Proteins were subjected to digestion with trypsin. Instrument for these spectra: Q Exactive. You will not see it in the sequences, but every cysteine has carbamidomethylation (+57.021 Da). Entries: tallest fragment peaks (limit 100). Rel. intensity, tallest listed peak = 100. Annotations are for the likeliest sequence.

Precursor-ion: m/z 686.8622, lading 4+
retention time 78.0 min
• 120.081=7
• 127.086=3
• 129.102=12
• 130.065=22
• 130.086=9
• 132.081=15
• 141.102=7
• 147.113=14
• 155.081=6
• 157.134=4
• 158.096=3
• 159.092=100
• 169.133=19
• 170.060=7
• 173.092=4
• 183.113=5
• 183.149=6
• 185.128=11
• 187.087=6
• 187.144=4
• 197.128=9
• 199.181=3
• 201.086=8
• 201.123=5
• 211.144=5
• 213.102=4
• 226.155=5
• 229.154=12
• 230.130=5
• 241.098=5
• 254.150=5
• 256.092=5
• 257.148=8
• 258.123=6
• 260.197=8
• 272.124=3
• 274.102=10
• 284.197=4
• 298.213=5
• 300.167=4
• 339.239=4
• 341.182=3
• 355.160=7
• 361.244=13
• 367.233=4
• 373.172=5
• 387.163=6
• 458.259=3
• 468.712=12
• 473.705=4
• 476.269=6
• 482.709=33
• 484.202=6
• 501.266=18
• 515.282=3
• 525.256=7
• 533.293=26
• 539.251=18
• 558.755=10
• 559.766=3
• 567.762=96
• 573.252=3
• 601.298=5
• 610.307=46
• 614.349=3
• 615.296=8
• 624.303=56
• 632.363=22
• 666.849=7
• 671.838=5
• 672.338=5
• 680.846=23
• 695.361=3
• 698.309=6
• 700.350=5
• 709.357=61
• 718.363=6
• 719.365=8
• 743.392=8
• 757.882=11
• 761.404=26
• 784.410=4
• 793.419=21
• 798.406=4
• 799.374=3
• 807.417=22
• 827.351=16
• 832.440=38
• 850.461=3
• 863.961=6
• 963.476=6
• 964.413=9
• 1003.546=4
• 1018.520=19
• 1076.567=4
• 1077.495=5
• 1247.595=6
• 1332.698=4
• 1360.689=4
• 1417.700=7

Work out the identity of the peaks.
{"internal-GP-CO": 127.086, "y1-H2O": 129.102, "y1-NH3": 130.086, "y1": 147.113, "internal-GP": 155.081, "immonium W": 159.092, "internal-PV-CO": 169.133, "internal-AE-CO": 173.092, "internal-PV": 197.128, "internal-AE": 201.086, "internal-WA-CO": 230.130, "internal-GPV": 254.150, "internal-GDT-H2O": 256.092, "internal-WA": 258.123, "y2": 260.197, "internal-VGD": 272.124, "internal-GDT": 274.102, "internal-LGL": 284.197, "y3": 361.244, "internal-LGPV": 367.233, "internal-VGDT": 373.172, "internal-WAE": 387.163, "y4-H2O": 458.259, "b8-H2O^2": 473.705, "y4": 476.269, "b8^2": 482.709, "y5-H2O": 515.282, "y5": 533.293, "b9^2": 539.251, "b10-H2O^2": 558.755, "b10^2": 567.762, "y6-H2O": 614.349, "b11-H2O^2": 615.296, "b11^2": 624.303, "y6": 632.363, "b12-H2O^2": 671.838, "b12-NH3^2": 672.338, "b12^2": 680.846, "b6": 698.309, "b13-H2O^2": 700.350, "b13^2": 709.357, "y7-H2O": 743.392, "b14^2": 757.882, "y7": 761.404, "b15-H2O^2": 798.406, "b15^2": 807.417, "b7": 827.351, "y8": 832.440, "b16^2": 863.961, "b8": 964.413, "y9": 1018.520, "b9": 1077.495, "b11": 1247.595, "a12": 1332.698, "b12": 1360.689, "b13": 1417.700}

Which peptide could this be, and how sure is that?
1. ERGPEEEHLGLLGPVIWAEVGDTIK (0.99)

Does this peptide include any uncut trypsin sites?
1: after R2.

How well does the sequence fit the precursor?
Calc. m/z 686.8618, error +0.6 ppm.

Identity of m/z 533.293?
The ion y5 accounts for m/z 533.293: the last 5 residues (GDTIK), charge 1+.